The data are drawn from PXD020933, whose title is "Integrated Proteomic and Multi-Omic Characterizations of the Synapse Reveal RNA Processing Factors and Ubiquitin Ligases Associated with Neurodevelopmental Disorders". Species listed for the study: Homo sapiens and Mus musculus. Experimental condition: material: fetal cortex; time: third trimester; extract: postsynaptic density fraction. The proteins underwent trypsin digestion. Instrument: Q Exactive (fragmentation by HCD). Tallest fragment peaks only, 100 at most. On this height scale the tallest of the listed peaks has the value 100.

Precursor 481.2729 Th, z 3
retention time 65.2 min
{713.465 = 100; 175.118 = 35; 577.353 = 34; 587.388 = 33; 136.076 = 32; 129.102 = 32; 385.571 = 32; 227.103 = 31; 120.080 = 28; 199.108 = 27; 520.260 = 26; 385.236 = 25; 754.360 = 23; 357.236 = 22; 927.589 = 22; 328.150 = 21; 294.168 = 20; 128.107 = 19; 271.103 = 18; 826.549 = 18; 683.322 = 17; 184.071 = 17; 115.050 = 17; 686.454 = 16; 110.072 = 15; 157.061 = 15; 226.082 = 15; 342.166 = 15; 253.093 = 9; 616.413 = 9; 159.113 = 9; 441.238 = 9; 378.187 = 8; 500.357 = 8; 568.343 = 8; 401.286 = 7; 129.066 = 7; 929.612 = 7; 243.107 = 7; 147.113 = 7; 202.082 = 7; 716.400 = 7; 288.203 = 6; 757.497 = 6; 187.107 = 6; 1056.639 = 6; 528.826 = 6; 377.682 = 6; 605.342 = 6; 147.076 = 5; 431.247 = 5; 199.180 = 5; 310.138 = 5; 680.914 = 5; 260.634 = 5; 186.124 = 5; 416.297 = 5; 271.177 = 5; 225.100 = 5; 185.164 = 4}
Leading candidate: GGSSPETLPSLLKR - near certain
Modifications: none
Chemical formula: C62H108N18O21
Calculated mass: 1440.7936 Da
Error: +2.2 ppm
Cleavages seen: 10 of 13
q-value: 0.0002
Source protein: Microtubule-actin cross-linking factor 1, isoforms 1/2/3/4/5 (MACF1, Q9UPN3)
Residues: 3911-3924
Organism: Homo sapiens
Measured neutral mass: 1440.797 Da
Stretches of unproven order: S10-L11, L12-K13
Identified fragments:
713.465	y6
175.118	y1
577.353	y10²⁺
357.236	y6²⁺
927.589	y8
328.150	PET internal
271.103	b4-H2O
826.549	y7
184.071	b3-H2O
115.050	b2
616.413	y5
568.343	y10-H2O²⁺
202.082	b3
1056.639	y9
528.826	y9²⁺
310.138	PET-H2O internal
416.297	y3